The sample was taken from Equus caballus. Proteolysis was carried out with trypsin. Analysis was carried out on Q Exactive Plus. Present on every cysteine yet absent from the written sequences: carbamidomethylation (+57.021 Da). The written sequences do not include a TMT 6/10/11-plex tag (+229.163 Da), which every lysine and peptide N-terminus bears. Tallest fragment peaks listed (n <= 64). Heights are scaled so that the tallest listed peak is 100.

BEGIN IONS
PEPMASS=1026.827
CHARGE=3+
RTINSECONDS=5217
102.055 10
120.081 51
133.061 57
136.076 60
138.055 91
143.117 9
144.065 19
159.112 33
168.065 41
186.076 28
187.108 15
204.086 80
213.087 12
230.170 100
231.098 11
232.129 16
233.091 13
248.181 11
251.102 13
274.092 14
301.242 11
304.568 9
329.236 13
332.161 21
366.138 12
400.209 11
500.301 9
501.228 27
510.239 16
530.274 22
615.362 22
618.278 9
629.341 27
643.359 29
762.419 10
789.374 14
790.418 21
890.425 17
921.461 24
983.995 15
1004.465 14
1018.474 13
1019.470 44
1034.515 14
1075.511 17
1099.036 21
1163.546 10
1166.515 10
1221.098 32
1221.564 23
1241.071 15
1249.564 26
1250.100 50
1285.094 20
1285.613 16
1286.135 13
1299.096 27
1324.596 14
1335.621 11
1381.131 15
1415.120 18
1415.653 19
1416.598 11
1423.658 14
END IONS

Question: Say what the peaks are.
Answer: y1 = 133.061, y2 = 232.129, b1 = 329.236, b3 = 500.301, b4 = 629.341, b5 = 789.374, b6 = 890.425, b7 = 1019.470, b8 = 1166.515, b10 = 1324.596, b11 = 1423.658, b14^2+ = 983.995, b15^2+ = 1034.515, b16^2+ = 1099.036, b17^2+ = 1163.546, b18^2+ = 1221.098, b19^2+ = 1249.564, b20^2+ = 1299.096, b19-NH3^2+ = 1241.071, b22-NH3^2+ = 1415.653, a1 = 301.242, immonium E = 102.055, immonium F = 120.081, immonium Y = 136.076, cleaved tag = 230.170

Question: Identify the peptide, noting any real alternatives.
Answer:
1) VNGECTEFSAVADKTEEDGVYSVN: high

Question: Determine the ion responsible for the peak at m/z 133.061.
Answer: That's y1 at m/z 133.061, in other words the last residue (N), charge 1+.